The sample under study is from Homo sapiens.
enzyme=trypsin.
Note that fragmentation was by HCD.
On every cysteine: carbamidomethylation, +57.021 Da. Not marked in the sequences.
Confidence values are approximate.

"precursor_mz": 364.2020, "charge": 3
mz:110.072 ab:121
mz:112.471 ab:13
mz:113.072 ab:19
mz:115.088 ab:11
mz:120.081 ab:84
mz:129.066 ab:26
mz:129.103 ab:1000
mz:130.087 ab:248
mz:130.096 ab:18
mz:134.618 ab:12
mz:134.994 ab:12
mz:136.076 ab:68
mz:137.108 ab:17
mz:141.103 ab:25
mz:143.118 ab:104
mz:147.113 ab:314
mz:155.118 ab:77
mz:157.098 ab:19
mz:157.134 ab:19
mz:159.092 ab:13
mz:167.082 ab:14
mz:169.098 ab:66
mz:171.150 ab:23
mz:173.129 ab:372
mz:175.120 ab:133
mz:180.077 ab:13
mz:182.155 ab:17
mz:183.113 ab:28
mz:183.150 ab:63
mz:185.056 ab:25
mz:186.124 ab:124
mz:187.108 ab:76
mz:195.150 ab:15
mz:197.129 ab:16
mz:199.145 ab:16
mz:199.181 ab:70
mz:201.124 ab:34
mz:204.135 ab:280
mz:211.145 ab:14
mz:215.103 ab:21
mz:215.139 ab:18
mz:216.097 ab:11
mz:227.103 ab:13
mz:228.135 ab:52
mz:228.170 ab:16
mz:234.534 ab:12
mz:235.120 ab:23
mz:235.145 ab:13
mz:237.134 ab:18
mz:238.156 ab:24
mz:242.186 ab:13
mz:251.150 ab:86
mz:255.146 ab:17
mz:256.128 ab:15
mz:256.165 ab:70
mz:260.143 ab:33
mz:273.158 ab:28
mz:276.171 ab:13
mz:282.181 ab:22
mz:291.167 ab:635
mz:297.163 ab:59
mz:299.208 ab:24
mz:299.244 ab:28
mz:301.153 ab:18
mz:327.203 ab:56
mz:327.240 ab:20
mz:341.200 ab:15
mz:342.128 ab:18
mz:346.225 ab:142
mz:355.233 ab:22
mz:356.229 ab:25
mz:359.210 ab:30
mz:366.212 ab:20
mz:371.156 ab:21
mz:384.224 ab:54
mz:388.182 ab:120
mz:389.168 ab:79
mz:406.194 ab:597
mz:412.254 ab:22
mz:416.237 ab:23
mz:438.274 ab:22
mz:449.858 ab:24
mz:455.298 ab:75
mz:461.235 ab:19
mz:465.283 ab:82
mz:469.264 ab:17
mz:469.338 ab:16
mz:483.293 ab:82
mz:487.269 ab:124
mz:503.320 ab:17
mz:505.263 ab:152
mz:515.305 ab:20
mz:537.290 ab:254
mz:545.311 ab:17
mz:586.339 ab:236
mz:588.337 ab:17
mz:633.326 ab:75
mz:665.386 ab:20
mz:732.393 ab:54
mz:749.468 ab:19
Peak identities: 147.113 [y1 +K] | 204.135 [y2 +G] | 291.167 [y3 +S] | 406.194 [y4 +D] | 505.263 [y5 +V] | 633.326 [y7 +GA] | 732.393 [y8 +V] | 416.237 [y9(2+) +V] | 260.143 [b2 +MK] | 359.210 [b3 +V] | 515.305 [b5 +VG] | 586.339 [b6 +A] | 129.103 [y1-H2O] | 130.087 [y1-NH3] | 186.124 [y2-H2O] | 187.108 [y2-NH3] | 273.158 [y3-H2O] | 388.182 [y4-H2O] | 389.168 [y4-NH3] | 341.200 [b3-H2O] | 129.066 [GA internal] | 157.098 [VG internal] | 171.150 [VV-CO internal] | 199.145 [VV internal] | 215.103 [VD internal] | 228.135 [VGA internal] | 228.170 [KV internal] | 256.165 [VVG internal] | 327.203 [VVGA internal] | 327.240 [KVV internal]
Call: MKVVGAVDSGK
Confidence: very high, 99%
Backbone bonds with an ion: 9 of 10